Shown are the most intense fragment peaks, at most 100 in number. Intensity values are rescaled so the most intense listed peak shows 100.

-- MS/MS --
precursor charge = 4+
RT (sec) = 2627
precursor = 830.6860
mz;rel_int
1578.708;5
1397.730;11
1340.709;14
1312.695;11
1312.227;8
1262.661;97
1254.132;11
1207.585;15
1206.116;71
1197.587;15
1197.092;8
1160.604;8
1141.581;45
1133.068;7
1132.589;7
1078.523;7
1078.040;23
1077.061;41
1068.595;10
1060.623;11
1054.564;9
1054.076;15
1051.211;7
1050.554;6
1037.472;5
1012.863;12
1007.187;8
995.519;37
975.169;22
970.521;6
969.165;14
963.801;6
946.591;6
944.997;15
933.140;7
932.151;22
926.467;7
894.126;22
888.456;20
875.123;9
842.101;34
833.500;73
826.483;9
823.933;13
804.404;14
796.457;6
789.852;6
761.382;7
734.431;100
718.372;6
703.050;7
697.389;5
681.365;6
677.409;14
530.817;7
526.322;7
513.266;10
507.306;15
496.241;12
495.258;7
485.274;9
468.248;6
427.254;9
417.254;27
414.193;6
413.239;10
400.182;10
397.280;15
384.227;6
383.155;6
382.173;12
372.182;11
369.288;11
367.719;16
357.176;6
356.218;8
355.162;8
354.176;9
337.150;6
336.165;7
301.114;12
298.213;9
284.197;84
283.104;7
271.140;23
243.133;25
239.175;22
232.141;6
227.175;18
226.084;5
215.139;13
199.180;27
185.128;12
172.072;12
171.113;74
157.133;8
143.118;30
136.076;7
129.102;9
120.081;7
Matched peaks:
ion	m/z
y2 +GR	232.14
y4 +FK	507.31
y6 +GI	677.41
y7 +G	734.43
y7++	367.72
y8 +V	833.50
y8++	417.25
y9 +I	946.59
y10 +N	1060.62
y10++	530.82
y13++ +GED	681.37
y15++ +RE	823.93
y16++ +E	888.46
y17++ +I	945.00
y18++ +T	995.52
y19++ +Y	1077.06
y19+++	718.37
y20++ +E	1141.58
y20+++	761.38
y21++ +E	1206.12
y21+++	804.40
y22++ +L	1262.66
y22+++	842.10
y23+++ +V	875.12
y24+++ +G	894.13
y25++ +N	1397.73
y25+++	932.15
y26+++ +E	975.17
y27+++ +L	1012.86
y28+++ +L	1050.55
b2 +VA	171.11
b3 +L	284.20
b4 +L	397.28
b5 +E	526.32
b7 +NG	697.39
b8 +V	796.46
y20-H2O++	1132.59
y20-NH3++	1133.07
y21-H2O++	1197.09
y21-NH3++	1197.59
y22-NH3++	1254.13
b12-H2O	1312.70
a2	143.12
a4	369.29
int(AL-CO)	157.13
int(NG)	172.07
int(AL)	185.13
int(LL-CO)	199.18
int(TI)	215.14
int(LL)	227.18
int(LE)	243.13
int(NGV)	271.14
int(ENG-H2O)	283.10
int(ALL)	298.21
int(ENG)	301.11
int(LLE)	356.22
int(LEN)	357.18
int(NGVL)	384.23
int(ENGV)	400.18
int(ALLE)	427.25
imm F	120.08
imm Y	136.08
Top hit: VALLENGVLEEYTIEREGEDNIVGGIFKGR
P(correct): 0.99
Chemical formula: C146H235N39O49; Theoretical neutral mass: 3318.7096 Da; Mass error: +1.6 ppm; Matched intensity: 79%; Bonds covered: 22 of 29; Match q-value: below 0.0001; Organism: Akkermansia muciniphila; Order not fixed by the main ion series: V1-A2, R16-E17, G18-D20, G25-I26, F27-K28, G29-R30

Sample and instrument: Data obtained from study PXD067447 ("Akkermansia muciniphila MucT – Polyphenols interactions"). The sample analysed here came from Akkermansia muciniphila ATCC BAA-835. Conditions of this sample: strain: MucT (ATCC BAA-835); material: cells; medium: basal medium; treatment: vehicle control; time: 12 h. The digesting enzyme was trypsin. Instrument and fragmentation method: Orbitrap Exploris 480, HCD.